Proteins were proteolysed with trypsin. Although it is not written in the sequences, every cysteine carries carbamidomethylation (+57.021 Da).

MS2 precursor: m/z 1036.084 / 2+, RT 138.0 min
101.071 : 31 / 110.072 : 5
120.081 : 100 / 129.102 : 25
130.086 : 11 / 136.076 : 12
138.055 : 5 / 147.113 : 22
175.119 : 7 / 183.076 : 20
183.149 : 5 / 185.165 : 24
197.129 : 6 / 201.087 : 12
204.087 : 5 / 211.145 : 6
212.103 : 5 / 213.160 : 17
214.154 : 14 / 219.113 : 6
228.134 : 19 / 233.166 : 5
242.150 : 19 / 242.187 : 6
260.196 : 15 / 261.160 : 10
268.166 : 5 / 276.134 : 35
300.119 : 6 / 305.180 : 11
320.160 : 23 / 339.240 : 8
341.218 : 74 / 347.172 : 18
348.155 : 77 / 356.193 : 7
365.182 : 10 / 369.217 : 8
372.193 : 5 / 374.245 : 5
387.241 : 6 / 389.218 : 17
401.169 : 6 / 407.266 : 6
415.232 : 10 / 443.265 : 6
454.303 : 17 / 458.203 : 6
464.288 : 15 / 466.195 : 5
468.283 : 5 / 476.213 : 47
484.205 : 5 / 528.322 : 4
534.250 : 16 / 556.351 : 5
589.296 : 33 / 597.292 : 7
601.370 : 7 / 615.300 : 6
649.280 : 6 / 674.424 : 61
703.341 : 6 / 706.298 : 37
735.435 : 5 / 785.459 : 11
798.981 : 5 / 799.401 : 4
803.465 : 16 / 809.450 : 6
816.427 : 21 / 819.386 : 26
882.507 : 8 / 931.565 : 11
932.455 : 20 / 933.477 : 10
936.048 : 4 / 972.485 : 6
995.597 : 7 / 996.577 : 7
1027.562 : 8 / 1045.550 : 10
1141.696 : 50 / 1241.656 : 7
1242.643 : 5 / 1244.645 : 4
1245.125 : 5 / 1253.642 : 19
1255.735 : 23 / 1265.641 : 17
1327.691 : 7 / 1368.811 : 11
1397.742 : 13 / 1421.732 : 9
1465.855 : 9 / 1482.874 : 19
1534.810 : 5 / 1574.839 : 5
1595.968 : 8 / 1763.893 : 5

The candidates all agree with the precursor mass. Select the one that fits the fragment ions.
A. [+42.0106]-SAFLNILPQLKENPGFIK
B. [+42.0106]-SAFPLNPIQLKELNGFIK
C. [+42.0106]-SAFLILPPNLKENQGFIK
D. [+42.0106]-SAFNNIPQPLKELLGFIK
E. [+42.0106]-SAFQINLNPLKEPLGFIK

Candidate E: [+42.0106]-SAFQINLNPLKEPLGFIK.

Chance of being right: 99%
Marked peaks:
147.11	y1
260.20	y2
407.27	y3
464.29	y4
674.42	y6
803.47	y7
931.57	y8
1141.70	y10
1255.74	y11
1368.81	y12
1482.87	y13
1595.97	y14
936.05	y16(2+)
201.09	b2
348.16	b3
476.21	b4
589.30	b5
703.34	b6
816.43	b7
1397.74	b12
129.10	y1-H2O
130.09	y1-NH3
242.19	y2-H2O
785.46	y7-H2O
1465.86	y13-NH3
183.08	b2-H2O
458.20	b4-H2O
799.40	b7-NH3
320.16	a3
1027.56	parent-NH3(2+)
183.15	internal-PL-CO
211.15	internal-PL
212.10	internal-NP
214.15	internal-QI-CO
219.11	internal-AF
228.13	internal-IN
233.17	internal-FI-CO
242.15	internal-QI
261.16	internal-FI
268.17	internal-PLG
276.13	internal-FQ
339.24	internal-PLK
347.17	internal-AFQ
356.19	internal-QIN
389.22	internal-FQI
415.23	internal-PLGF
468.28	internal-PLKE
101.07	immonium Q
120.08	immonium F
Looks chimeric with: LVQLFPSDTTLKNDLGVGYLLLGDNDSAK (3+), giving b2 213.16, y3 305.18, b3 341.22, b4 454.30, y5 534.25, b5 601.37, y6 649.28, y7 706.30, y8 819.39, y10 1045.55, y12 1265.64, y14 1421.73, y15 1534.81